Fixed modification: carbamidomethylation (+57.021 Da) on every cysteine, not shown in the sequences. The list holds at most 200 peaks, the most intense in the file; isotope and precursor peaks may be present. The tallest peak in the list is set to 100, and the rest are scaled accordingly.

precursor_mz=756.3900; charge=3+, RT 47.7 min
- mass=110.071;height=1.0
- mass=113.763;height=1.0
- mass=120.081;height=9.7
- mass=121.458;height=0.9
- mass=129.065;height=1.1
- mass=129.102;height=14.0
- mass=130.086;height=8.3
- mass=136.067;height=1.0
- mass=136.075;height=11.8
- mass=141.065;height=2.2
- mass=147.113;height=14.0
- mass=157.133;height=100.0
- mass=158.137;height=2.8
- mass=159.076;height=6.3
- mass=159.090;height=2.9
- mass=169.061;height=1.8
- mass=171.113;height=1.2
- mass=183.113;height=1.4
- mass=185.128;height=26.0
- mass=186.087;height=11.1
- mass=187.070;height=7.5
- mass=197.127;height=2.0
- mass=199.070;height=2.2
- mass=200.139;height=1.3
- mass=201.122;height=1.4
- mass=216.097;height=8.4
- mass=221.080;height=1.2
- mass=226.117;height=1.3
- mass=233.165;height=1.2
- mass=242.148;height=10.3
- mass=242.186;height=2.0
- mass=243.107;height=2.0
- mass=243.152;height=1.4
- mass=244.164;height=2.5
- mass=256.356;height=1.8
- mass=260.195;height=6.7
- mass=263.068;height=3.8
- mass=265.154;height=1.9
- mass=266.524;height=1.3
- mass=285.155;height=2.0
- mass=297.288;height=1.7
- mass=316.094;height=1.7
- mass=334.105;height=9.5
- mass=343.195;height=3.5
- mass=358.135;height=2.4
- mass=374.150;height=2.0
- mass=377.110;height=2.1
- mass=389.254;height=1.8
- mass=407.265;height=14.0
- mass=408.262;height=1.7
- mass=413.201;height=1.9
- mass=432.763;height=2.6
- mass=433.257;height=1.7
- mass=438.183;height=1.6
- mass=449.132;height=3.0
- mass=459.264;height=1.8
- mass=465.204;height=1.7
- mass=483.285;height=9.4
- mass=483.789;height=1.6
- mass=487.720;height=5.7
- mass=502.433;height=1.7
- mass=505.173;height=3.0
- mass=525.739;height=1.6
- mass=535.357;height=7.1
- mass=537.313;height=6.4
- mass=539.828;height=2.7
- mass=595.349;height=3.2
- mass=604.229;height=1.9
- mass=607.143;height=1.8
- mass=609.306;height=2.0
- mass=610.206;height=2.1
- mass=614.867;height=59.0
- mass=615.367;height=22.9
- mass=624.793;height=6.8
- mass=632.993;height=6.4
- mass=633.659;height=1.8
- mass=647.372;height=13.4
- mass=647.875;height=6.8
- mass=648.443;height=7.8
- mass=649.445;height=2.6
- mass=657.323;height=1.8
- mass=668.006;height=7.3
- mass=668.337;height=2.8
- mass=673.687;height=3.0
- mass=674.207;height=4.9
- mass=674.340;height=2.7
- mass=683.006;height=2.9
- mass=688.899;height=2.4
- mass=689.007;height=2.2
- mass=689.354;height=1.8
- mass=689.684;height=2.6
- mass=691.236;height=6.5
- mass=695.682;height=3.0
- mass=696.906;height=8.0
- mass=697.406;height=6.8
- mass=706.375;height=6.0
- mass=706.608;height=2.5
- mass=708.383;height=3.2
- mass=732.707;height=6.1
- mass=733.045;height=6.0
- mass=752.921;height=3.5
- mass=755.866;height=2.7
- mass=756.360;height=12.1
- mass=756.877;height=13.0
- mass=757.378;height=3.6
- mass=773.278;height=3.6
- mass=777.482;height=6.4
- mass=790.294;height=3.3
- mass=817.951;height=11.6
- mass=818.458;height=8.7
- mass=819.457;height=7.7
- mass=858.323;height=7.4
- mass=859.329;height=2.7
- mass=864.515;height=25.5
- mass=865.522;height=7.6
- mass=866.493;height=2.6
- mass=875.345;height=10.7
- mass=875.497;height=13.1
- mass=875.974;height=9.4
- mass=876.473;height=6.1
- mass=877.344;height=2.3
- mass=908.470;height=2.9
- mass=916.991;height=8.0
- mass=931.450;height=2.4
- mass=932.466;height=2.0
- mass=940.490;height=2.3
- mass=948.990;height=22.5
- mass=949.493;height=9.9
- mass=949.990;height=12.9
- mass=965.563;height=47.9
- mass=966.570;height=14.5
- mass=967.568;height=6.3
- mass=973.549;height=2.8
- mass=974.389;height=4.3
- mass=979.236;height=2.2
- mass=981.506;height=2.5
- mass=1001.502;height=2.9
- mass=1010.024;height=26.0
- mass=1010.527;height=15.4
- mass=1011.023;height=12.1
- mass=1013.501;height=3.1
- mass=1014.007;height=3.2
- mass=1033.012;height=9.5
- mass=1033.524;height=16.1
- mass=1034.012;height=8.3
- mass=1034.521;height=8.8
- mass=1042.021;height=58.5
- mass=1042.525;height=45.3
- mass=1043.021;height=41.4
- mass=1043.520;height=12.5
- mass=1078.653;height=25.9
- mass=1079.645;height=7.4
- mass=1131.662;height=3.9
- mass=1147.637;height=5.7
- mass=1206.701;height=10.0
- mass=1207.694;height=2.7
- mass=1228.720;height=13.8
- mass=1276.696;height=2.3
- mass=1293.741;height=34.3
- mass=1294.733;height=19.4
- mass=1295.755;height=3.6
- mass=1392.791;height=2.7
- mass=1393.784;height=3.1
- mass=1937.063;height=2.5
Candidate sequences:
* AIGEM(+15.99)DNQVSQLTSELKFIK [confident]
PTMs: oxidation on M5 | Theoretical neutral mass: 2266.1515 Da | Cleavages seen: 17 of 19 | Protein match: Collectin-11 (COLEC11, Q9BWP8) | Protein's organism: Homo sapiens | Precursor neutral mass: 2266.148 Da | Order not shown by the fragments: M5-D6, N7-Q8
Assignments:
ion	m/z
Imm-F	120.081
y(1)-H2O	129.102
y(1)-NH3	130.086
y(1)	147.113
a(2)	157.133
a(2) isotope	158.137
internal-GE-CO	159.076
internal-GE-H2O	169.061
internal-IG	171.113
b(2)	185.128
internal-GE	187.070
internal-SQ	216.097
b(3)	242.148
y(2)-H2O	242.186
internal-NQ	243.107
b(3) isotope	243.152
y(2)	260.195
internal-M(+15.99)D	263.068
internal-GEM(+15.99)-H2O	316.094
internal-GEM(+15.99)	334.105
internal-QLT	343.195
internal-DNQ	358.135
internal-M(+15.99)DN	377.110
y(3)-H2O	389.254
y(3)	407.265
y(7)++	432.763
internal-GEM(+15.99)D	449.132
y(8)++	483.285
y(8)++ isotope	483.789
y(4)	535.357
y(9)++	539.828
y(10)-NH3++	595.349
y(11)++	647.372
y(11)++ isotope	647.875
y(5)	648.443
y(5) isotope	649.445
y(12)++	696.906
y(12)++ isotope	697.406
y(19)+++	732.707
y(19)+++ isotope	733.045
y(6)	777.482
y(14)++	817.951
y(14)++ isotope	818.458
b(8)-NH3	858.323
b(8)-NH3 isotope	859.329
y(7)	864.515
y(7) isotope	865.522
b(8)	875.345
y(16)-CH4SO++	916.991
y(16)-NH3++	940.490
y(16)++	948.990
y(16)++ isotope	949.493
y(16)++ 2nd isotope	949.990
y(8)	965.563
y(8) isotope	966.570
y(8) 2nd isotope	967.568
y(17)-CH4SO++	981.506
y(18)-CH4SO++	1010.024
y(18)-CH4SO++ isotope	1010.527
y(18)-CH4SO++ 2nd isotope	1011.023
y(17)++	1013.501
y(17)++ isotope	1014.007
y(18)-H2O++	1033.012
y(18)++	1042.021
y(18)++ isotope	1042.525
y(18)++ 2nd isotope	1043.021
y(18)++ 3rd isotope	1043.520
y(9)	1078.653
y(10)	1206.701
y(10) isotope	1207.694
y(11)-NH3	1276.696
y(11)	1293.741
y(12)	1392.791
y(12) isotope	1393.784

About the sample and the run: The sample is from Homo sapiens. Cleavage enzyme: trypsin. Fragmentation technique: HCD.